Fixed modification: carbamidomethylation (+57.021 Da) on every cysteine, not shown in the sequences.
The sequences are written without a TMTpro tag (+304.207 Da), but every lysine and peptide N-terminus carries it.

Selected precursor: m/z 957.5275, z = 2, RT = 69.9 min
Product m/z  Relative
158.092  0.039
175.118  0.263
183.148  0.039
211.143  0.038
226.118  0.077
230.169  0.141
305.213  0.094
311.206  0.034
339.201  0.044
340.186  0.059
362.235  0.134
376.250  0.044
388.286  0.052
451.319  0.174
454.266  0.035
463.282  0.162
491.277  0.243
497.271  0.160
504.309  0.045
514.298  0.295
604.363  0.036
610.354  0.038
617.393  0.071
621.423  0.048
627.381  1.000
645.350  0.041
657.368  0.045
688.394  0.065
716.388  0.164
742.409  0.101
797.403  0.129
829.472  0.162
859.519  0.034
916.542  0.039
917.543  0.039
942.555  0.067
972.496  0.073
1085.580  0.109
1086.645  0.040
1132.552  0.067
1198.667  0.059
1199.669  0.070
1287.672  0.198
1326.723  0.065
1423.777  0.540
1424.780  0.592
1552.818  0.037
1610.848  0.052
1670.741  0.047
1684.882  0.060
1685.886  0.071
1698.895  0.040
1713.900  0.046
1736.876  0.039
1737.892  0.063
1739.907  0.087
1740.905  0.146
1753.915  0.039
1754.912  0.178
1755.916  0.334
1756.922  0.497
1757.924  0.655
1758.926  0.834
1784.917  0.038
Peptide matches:
1. GEPGAILTEDIPLER (prob. 99%)
Modifications: only the fixed ones
Elemental formula: C78[13C]7H141N19[15N]2O28
Monoisotopic mass: 1913.0430 Da
Mass error: -1.4 ppm
Share of listed intensity explained: 54%
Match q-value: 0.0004
Organism: Homo sapiens
Peaks accounted for:
* 158.092 = y1-NH3
* 175.118 = y1
* 183.148 = IP-CO internal
* 211.143 = IP internal
* 226.118 = PGA internal
* 305.213 = intact tag
* 339.201 = PGAI internal
* 340.186 = PLE internal
* 362.235 = b1
* 463.282 = a2
* 491.277 = b2
* 497.271 = y4-NH3
* 514.298 = y4
* 610.354 = y5-NH3
* 627.381 = y5
* 645.350 = b4
* 688.394 = a5
* 716.388 = b5
* 742.409 = y6
* 829.472 = b6
* 942.555 = b7
* 972.496 = y8
* 1085.580 = y9
* 1198.667 = y10
* 1199.669 = y10 13C
* 1287.672 = b10
* 1326.723 = y12
* 1423.777 = y13
* 1424.780 = y13 13C
* 1552.818 = y14

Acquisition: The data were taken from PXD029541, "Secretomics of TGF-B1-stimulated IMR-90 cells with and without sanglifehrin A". The sample material stems from Homo sapiens. Conditions of this sample: strain: IMR-90; material: lung fibroblast culture supernatant (secretome); method: TMT multiplexed, Orbitrap Fusion Lumos; extract: tryptic peptides. The protease used was trypsin.